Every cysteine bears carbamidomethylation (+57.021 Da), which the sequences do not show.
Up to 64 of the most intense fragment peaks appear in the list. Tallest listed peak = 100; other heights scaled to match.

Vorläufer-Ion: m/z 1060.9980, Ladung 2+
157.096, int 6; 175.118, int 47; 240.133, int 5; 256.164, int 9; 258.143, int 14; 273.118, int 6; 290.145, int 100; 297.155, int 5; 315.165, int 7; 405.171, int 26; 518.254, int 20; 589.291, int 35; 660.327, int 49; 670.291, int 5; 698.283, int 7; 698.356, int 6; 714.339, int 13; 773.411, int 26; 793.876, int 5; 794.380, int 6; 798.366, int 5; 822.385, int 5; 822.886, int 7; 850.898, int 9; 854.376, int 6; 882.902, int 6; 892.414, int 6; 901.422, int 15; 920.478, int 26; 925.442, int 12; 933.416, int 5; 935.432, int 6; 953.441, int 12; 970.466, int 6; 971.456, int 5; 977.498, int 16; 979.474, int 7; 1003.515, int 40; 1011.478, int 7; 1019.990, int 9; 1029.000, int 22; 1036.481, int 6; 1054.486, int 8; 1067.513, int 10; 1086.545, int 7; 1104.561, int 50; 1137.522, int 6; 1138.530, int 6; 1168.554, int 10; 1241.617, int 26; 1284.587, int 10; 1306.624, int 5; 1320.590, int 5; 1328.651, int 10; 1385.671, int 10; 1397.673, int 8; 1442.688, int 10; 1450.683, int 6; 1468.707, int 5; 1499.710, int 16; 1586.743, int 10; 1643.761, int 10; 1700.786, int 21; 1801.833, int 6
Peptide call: VGVTGGSGGGSHTM[+15.9949]FLAAIDDR
Conf.: very strong
Modified residues: oxidation on M14 | Share of listed intensity explained: 84% | Taxon: Flavobacterium johnsoniae | Residues whose order the peaks leave open: V1-G2, G5-H12
Explained peaks: 157.096 b(2), 175.118 y(1), 240.133 internal GVT-H2O, 256.164 b(3), 258.143 internal GVT, 273.118 y(2)-NH3, 290.145 y(2), 315.165 internal GVTG, 405.171 y(3), 518.254 y(4), 589.291 y(5), 660.327 y(6), 773.411 y(7), 798.366 b(11)-H2O, 850.898 y(18)-CH4SO(2+), 882.902 y(18)(2+), 901.422 y(19)-CH4SO(2+), 920.478 y(8), 925.442 a(12), 933.416 y(19)(2+), 935.432 b(12)-H2O, 953.441 b(12), 1003.515 y(9)-CH4SO, 1029.000 precursor-CH4SO(2+), 1036.481 b(13)-H2O, 1054.486 b(13), 1067.513 y(9), 1104.561 y(10)-CH4SO, 1137.522 b(14)-CH4SO, 1138.530 b(14)-CH4SO M+1, 1168.554 y(10), 1241.617 y(11)-CH4SO, 1284.587 b(15)-CH4SO, 1328.651 y(12)-CH4SO, 1385.671 y(13)-CH4SO, 1397.673 b(16)-CH4SO, 1442.688 y(14)-CH4SO, 1468.707 b(17)-CH4SO, 1499.710 y(15)-CH4SO, 1586.743 y(16)-CH4SO, 1643.761 y(17)-CH4SO, 1700.786 y(18)-CH4SO, 1801.833 y(19)-CH4SO

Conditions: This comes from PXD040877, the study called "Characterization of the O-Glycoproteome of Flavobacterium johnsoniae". Taxonomy: Flavobacterium johnsoniae UW101. Recorded for this sample: strain: UW101; material: soluble fraction; extract: SDS-PAGE gel bands, trypsin digest. Proteins were proteolysed with trypsin. Spectrometer: Orbitrap Fusion Lumos.